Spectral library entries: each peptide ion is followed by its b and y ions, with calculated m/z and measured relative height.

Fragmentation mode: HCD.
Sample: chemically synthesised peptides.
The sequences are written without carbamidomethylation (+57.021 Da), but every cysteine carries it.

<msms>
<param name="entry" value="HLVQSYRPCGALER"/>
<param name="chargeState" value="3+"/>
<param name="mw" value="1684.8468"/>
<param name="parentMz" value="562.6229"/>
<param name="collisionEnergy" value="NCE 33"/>
<productMz>175.1190 251.1503 350.2187 604.7957 668.8250 718.3592 774.9012 802.3876</productMz>
<RelativeIntensity>28 52 3 7 25 100 63 12</RelativeIntensity>
<annotation>"y1+" "b2+" "b3+" "y10++" "y11++" "y12++" "y13++" "y7+"</annotation>
</msms>

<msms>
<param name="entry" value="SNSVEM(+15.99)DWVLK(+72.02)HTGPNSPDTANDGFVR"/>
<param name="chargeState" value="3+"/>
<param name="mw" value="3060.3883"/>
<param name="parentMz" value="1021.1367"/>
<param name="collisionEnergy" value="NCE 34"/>
<productMz>175.1190 202.0822 274.1874 289.1143 388.1827 478.2773 546.2595 707.3471 778.3842 842.8873 879.4319 942.9454 994.4589 999.4874 1049.0216 1091.5116 1142.0613 1178.5437 1199.5747 1389.6393 1446.6608 1547.7085 1684.7673</productMz>
<RelativeIntensity>35 61 9 48 9 100 6 11 15 25 55 19 14 30 16 86 13 28 8 32 58 46 20</RelativeIntensity>
<annotation>"y1+" "b2+" "y2+" "b3+" "b4+" "y4+" "y10++" "y6+" "y7+" "y16++" "y8+" "y17++" "y9+" "y18++" "y19++" "y10+" "y20++" "y11+" "y21++" "y13+" "y14+" "y15+" "y16+"</annotation>
</msms>

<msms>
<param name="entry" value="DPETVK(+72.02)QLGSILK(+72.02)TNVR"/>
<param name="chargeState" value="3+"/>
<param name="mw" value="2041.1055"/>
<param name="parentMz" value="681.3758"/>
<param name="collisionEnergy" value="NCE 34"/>
<productMz>175.1190 213.0870 274.1874 342.1296 345.2007 371.6845 388.2303 401.7427 435.7138 443.1772 489.2780 492.2558 520.7666 542.2457 564.2826 689.3940 742.3618 802.4781 870.4203 915.5622 983.5044 1002.5942 1040.5259 1059.6157 1127.5579 1172.6997 1353.7261</productMz>
<RelativeIntensity>20 7 6 8 4 11 12 9 9 10 50 3 2 12 1 75 31 100 31 20 13 17 7 40 5 9 1</RelativeIntensity>
<annotation>"y1+" "b2+" "y2+" "b3+" "y5++" "b6++" "y3+" "y6++" "b7++" "b4+" "y4+" "b8++" "b9++" "b5+" "b10++" "y5+" "b6+" "y6+" "b7+" "y7+" "b8+" "y8+" "b9+" "y9+" "b10+" "y10+" "b12+"</annotation>
</msms>

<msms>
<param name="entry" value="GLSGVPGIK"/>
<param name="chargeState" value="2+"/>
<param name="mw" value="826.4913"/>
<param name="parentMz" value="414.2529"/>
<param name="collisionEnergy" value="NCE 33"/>
<productMz>147.1128 171.1128 258.1448 260.1969 315.1663 317.2183 414.2347 414.2711 568.3090</productMz>
<RelativeIntensity>56 36 32 4 4 25 21 100 10</RelativeIntensity>
<annotation>"y1+" "b2+" "b3+" "y2+" "b4+" "y3+" "b5+" "y4+" "b7+"</annotation>
</msms>

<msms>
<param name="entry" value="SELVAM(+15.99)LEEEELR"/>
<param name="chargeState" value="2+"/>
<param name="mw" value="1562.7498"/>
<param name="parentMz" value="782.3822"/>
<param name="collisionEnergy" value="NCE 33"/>
<productMz>175.1190 217.0819 288.2030 330.1660 546.2882 675.3308 804.3734 917.4575</productMz>
<RelativeIntensity>87 100 17 54 13 13 18 20</RelativeIntensity>
<annotation>"y1+" "b2+" "y2+" "b3+" "y4+" "y5+" "y6+" "y7+"</annotation>
</msms>

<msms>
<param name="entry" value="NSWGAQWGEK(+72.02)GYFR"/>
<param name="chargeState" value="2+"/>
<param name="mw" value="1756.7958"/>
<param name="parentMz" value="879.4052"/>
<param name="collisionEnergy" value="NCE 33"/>
<productMz>175.1190 202.0822 322.1874 388.1616 445.1830 485.2507 542.2722 742.3882 871.4308 928.4523 1114.5316 1242.5902 1313.6273 1370.6488 1556.7280</productMz>
<RelativeIntensity>83 22 16 28 7 7 33 30 16 97 100 43 25 90 9</RelativeIntensity>
<annotation>"y1+" "b2+" "y2+" "b3+" "b4+" "y3+" "y4+" "y5+" "y6+" "y7+" "y8+" "y9+" "y10+" "y11+" "y12+"</annotation>
</msms>

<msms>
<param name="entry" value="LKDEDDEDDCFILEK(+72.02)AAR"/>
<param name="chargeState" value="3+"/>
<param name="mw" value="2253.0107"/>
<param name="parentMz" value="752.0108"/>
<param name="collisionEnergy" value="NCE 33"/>
<productMz>175.1190 242.1863 246.1561 317.1932 380.2216 480.6933 517.3093 538.2067 601.2828 646.3519 716.3098 759.4359 845.3523 872.5200 960.3793 1019.5884 1075.4062</productMz>
<RelativeIntensity>17 3 12 16 7 2 27 4 2 57 5 100 4 37 7 14 11</RelativeIntensity>
<annotation>"y1+" "b2+" "y2+" "y3+" "y6++" "b8++" "y4+" "b9++" "b5+" "y5+" "b6+" "y6+" "b7+" "y7+" "b8+" "y8+" "b9+"</annotation>
</msms>